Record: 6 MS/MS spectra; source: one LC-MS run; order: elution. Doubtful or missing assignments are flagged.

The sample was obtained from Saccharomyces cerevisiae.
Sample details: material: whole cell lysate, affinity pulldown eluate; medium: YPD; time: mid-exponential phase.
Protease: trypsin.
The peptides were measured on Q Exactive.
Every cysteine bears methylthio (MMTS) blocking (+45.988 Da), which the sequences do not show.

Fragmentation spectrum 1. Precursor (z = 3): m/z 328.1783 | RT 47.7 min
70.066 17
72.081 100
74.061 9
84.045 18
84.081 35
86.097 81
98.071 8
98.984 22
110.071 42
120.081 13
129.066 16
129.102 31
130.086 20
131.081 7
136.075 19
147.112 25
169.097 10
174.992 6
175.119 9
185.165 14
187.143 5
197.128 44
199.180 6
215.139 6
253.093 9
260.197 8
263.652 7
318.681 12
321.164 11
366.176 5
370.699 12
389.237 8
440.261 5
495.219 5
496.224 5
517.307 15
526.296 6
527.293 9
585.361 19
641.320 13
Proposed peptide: EIVDHLEK
Match probability: 98%
Monoisotopic mass: 981.5131 Da
Precursor mass error: -0.0 ppm
Bonds covered: 5 of 7
Protein: 2-oxoglutarate dehydrogenase, mitochondrial (KGD1, P20967)
Taxon: Saccharomyces cerevisiae
Annotation:
mz,ion
72.081,Imm-V
74.061,y1^2
84.045,Imm-E-H2O
84.081,Imm-K-NH3
86.097,Imm-L/I
110.071,Imm-H
129.102,y1-H2O
130.086,y1-NH3
147.112,y1
215.139,a2
253.093,DH internal
263.652,y4^2
321.164,y5^2
366.176,DHL internal
370.699,y6^2
389.237,y3
495.219,DHLE internal
526.296,y4
641.320,y5

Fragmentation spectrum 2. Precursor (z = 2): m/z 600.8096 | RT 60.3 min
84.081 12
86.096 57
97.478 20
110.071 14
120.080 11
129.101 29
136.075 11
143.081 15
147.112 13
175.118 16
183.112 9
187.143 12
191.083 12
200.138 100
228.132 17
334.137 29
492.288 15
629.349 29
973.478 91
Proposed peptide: NISEQHGIFR
Match probability: 90%
Monoisotopic mass: 1199.6047 Da
Precursor mass error: -0.1 ppm
Bonds covered: 4 of 9
Protein: Polyphosphatidylinositol phosphatase INP53 (INP53, Q12271)
Taxon: Saccharomyces cerevisiae
Annotation:
mz,ion
86.096,Imm-L/I
110.071,Imm-H
120.080,Imm-F
175.118,y1
200.138,a2
228.132,b2
492.288,y4
629.349,y5
973.478,y8

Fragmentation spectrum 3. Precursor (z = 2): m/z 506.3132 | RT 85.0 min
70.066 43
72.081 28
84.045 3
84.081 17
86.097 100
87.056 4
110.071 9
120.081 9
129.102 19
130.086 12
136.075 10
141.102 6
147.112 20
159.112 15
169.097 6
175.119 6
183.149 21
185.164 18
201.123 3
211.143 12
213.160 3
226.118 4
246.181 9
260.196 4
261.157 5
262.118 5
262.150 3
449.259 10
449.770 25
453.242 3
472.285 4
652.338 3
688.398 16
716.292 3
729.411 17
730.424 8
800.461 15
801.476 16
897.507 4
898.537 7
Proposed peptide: LPINQSVLK
Match probability: 99%
Monoisotopic mass: 1010.6124 Da
Precursor mass error: -0.6 ppm
Bonds covered: 5 of 8
Protein: Serine/threonine-protein kinase TOR1 (TOR1, P35169)
Taxon: Saccharomyces cerevisiae
Annotation:
mz,ion
70.066,Imm-P
72.081,Imm-V
84.045,Imm-Q-NH3
84.081,Imm-K-NH3
86.097,Imm-L/I
87.056,Imm-N
129.102,y1-H2O
130.086,y1-NH3
147.112,y1
183.149,a2
185.164,VL-CO internal
211.143,b2
213.160,VL internal
260.196,y2
449.770,y8^2
453.242,PINQ internal
688.398,y6
801.476,y7
898.537,y8

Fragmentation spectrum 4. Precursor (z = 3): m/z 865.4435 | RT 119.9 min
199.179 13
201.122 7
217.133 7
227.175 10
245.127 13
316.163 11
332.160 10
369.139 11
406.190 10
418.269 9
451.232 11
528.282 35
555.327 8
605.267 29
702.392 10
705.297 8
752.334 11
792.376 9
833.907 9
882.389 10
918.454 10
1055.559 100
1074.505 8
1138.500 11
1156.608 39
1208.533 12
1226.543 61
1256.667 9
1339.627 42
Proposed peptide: (pyro)-QEQVHFTNTTGIVTPQQFHGLTK
Match probability: 90%
Monoisotopic mass: 2593.2925 Da
Precursor mass error: +6.2 ppm
Bonds covered: 10 of 22
Protein: COPII coat assembly protein SEC16 (SEC16, P48415)
Taxon: Saccharomyces cerevisiae
Annotation:
mz,ion
201.122,y4-NH3^2
369.139,b3
418.269,y4
528.282,y9^2
555.327,y5
605.267,b5
702.392,y6
752.334,b6
1055.559,y9
1156.608,y10
1208.533,b11-H2O
1226.543,b11
1339.627,b12

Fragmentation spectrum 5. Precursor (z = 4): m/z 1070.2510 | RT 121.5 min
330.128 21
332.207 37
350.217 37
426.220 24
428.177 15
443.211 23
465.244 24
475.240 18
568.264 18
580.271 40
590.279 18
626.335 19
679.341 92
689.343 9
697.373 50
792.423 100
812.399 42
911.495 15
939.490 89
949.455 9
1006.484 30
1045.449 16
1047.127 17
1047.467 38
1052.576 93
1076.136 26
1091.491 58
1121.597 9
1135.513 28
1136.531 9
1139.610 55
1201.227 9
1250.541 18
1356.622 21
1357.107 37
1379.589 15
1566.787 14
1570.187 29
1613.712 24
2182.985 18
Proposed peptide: HLVDDVLFISPTNDGSEEKPTEVTFQEDEGHDASLHNR
Match probability: 99%
Monoisotopic mass: 4276.9785 Da
Precursor mass error: -0.8 ppm
Bonds covered: 19 of 37
Protein: High-affinity nicotinic acid transporter (TNA1, P53322)
Taxon: Saccharomyces cerevisiae
Annotation:
mz,ion
330.128,VDD internal
332.207,b3-H2O
350.217,b3
426.220,y3
428.177,PTND internal
443.211,LVDD internal
465.244,b4
475.240,y8^2
568.264,y10^2
580.271,b5
626.335,y5
679.341,b6
697.373,y6
792.423,b7
812.399,y7
911.495,a8
939.490,b8
949.455,y8
1006.484,y9
1047.127,y28^3
1047.467,y28^3+i
1052.576,b9
1076.136,y29^3
1091.491,y19^2
1121.597,b10-H2O
1135.513,y10
1139.610,b10
1250.541,y11
1356.622,y24^2
1379.589,y12
1566.787,b14
1570.187,y28^2
1613.712,y29^2

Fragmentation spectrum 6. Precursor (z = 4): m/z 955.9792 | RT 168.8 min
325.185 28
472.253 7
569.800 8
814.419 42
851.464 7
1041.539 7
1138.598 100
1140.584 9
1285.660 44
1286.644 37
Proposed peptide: LDTDFAYLYSDLDKGFTPINFVFPNLPLEHYR
Match probability: 60%
Annotation:
mz,ion
325.185,PIN internal
472.253,PINF internal
569.800,y9^2
814.419,y6
1041.539,y8
1138.598,y9
1285.660,y10